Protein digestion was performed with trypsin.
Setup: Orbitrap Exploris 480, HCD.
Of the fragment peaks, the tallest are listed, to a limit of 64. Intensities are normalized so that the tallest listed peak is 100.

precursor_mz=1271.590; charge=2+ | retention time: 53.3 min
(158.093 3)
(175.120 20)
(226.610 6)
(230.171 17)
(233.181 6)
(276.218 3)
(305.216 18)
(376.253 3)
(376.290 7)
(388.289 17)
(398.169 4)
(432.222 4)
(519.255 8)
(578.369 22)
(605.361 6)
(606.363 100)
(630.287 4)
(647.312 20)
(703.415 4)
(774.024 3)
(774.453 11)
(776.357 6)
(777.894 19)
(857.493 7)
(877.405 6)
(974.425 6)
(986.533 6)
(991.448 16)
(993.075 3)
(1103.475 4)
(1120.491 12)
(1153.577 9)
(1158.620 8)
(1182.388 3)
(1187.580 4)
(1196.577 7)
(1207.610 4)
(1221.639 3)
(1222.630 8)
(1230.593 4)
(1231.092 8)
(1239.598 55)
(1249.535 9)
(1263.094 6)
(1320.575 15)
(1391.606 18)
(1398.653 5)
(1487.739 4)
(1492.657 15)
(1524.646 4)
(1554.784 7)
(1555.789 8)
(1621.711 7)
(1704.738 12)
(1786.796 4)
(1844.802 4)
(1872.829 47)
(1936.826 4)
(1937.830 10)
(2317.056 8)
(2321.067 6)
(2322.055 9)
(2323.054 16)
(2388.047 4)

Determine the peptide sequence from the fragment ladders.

Precursor m/z = 1271.590, charge = 2+, neutral mass = 2541.165 Da.

Stepping through the y ions from the C-terminus, beginning from water plus a proton (19.018):
y1 175.120: +156.102 = R
y3 432.222: +257.102 = a gap consistent with A + W, or E + Q
y4 519.255: +87.033 = S
y5 647.312: +128.057 = Q
y6 776.357: +129.045 = E
y7 877.405: +101.048 = T
y8 991.448: +114.043 = N
y9 1120.491: +129.043 = E
y10 1249.535: +129.044 = E
y11 1320.575: +71.040 = A
y12 1391.606: +71.031 = A
y13 1492.657: +101.051 = T
y14 1621.711: +129.054 = E
y ion 1936.826: +315.115 = a gap consistent with E + W
Step from the final y ion to the whole peptide (MH+): 605.35 = an unread stretch

Here is the b series, read from the N-terminus and starting from a proton (1.007):
b ion 606.363: +605.356 = an unread stretch
b ion 703.415: +97.052 = P
b ion 774.453: +71.038 = A

Across the two ladders, b 774.453 to the complement of y 1621.711: 147.02 = M(+15.99)

Together the steps give <605.356>PAM(ox)ETAAEENTEQS<257.102>R, with each open stretch written as its mass.

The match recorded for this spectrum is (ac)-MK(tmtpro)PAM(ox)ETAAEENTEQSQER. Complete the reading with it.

605.356: (ac)-MK(tmtpro), 605.353 by calculation
257.102: QE, 257.101 by calculation
The whole peptide comes to 2541.165 Da, against 2541.165 measured.

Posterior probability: 99%
Fragment ions: 175.120 (y1+); 432.222 (y3+); 519.255 (y4+); 647.312 (y5+); 776.357 (y6+); 877.405 (y7+); 991.448 (y8+); 1120.491 (y9+); 1249.535 (y10+); 1320.575 (y11+); 1391.606 (y12+); 1492.657 (y13+); 1621.711 (y14+); 1936.826 (y17+); 606.363 (b2+); 703.415 (b3+); 774.453 (b4+); 158.093 (y1-NH3+); 630.287 (y5-NH3+); 974.425 (y8-NH3+); 1704.738 (y15-CH4SO+); 1872.829 (y17-CH4SO+); 857.493 (b5-CH4SO+); 986.533 (b6-CH4SO+); 1158.620 (b8-CH4SO+); 1487.739 (b11-CH4SO+); 578.369 (a2+); 1239.598 (prec-CH4SO++); 305.216 (whole tag)